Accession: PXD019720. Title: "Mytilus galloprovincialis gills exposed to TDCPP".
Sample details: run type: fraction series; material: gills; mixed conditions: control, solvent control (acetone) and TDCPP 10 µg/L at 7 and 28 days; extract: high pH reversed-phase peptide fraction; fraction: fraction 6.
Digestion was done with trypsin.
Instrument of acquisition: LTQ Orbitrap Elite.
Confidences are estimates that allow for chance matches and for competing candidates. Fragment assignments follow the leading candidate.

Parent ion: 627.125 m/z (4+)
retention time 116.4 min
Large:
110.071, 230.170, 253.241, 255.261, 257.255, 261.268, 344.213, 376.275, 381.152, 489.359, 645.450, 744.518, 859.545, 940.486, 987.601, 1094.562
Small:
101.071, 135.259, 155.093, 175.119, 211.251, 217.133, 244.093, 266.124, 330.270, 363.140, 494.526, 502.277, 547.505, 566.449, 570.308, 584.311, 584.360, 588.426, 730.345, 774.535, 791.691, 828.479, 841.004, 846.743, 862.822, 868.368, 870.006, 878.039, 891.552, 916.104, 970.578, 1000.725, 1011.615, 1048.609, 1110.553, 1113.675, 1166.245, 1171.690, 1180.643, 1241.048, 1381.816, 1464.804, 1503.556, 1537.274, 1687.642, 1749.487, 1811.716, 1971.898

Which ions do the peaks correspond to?
376.28 = y1 +K(tmt), 489.36 = y2 +L, 588.43 = y3 +V, 645.45 = y4 +G, 744.52 = y5 +V, 859.55 = y6 +D, 987.60 = y7 +Q, 344.21 = b1 +(tmt)-N, 570.31 = b3 +PE, 1171.69 = b6 +K(tmt)PF, 1381.82 = b8 +PL, 970.58 = y7-NH3, 381.15 = HQD internal, 584.36 = PEK(tmt) internal, 828.48 = PEK(tmt)PF internal, 101.07 = Imm-Q, 110.07 = Imm-H, 230.17 = intact tag

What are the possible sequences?
(tmt)-NPEK(tmt)PFPLHQDVGVLK(tmt)
Est. probability: 99%
Other possibilities: nothing close

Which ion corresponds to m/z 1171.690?
m/z 1171.690 is labelled b6, which refers to the first 6 residues (NPEKPF), charge 1+.

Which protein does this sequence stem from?
Coatomer subunit delta (MGAL_10B042941, A0A8B6E248), residues 368 to 383.

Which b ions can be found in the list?
b1, b3, b6 and b8.